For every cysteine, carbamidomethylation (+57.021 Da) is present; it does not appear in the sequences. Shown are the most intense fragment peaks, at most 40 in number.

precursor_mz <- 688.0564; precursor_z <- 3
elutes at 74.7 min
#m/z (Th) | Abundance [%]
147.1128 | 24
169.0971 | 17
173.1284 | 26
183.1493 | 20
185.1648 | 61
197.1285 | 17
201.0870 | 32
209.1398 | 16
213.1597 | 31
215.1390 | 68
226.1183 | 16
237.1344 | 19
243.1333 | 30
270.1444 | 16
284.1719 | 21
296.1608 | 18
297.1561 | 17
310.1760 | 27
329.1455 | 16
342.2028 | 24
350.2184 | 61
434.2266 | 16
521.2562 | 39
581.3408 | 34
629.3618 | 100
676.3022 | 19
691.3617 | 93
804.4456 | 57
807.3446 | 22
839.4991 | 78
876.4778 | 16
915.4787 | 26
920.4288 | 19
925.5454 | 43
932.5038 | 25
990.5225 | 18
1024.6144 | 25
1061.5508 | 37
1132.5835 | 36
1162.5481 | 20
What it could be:
1. EKPQALVTSPATPLPAGSGIK | 0.60
What each peak is: 147.1128 (y1), 629.3618 (y7), 839.4991 (y9), 169.0971 (b3-H2O 2+)
Probably co-isolated: ELAEQLGLSTGEK/2 at m/z 687.86, with 243.1333 (b2), 434.2266 (y4), 521.2562 (y5), 691.3617 (y7), 804.4456 (y8), 932.5038 (y9), 1061.5508 (y10), 1132.5835 (y11)

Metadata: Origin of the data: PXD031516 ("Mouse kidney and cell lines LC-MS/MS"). Species of origin: Mus musculus. Conditions of this sample: genotype: wild type. Digestion was done with trypsin. Fragmentation method: HCD.